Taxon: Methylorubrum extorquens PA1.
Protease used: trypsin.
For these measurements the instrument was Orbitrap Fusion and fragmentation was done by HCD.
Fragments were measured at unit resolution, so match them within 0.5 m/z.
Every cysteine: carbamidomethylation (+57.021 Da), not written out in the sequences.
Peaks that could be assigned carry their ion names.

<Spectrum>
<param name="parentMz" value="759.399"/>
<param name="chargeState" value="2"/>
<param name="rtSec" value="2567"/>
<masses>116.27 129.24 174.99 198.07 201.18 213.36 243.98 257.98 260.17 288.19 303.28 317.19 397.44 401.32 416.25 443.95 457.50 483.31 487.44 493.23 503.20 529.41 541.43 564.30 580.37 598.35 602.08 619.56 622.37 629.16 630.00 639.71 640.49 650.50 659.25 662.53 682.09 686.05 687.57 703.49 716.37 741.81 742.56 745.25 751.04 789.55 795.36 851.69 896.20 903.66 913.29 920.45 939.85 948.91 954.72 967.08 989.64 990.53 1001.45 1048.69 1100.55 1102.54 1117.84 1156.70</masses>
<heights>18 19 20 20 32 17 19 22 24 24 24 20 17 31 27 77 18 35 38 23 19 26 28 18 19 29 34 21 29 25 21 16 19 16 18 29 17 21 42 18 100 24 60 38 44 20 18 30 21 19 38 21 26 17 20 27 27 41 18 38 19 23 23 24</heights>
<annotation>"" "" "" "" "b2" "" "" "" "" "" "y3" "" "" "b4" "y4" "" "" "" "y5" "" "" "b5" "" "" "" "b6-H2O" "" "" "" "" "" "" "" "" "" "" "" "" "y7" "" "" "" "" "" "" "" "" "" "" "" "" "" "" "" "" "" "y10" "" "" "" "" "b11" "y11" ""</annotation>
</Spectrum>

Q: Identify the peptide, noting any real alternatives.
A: LSAEQSNTSIAIGAR
Estimated confidence: 0.99
Close rivals: n/a

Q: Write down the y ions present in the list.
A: y3, y4, y5, y7, y10 and y11.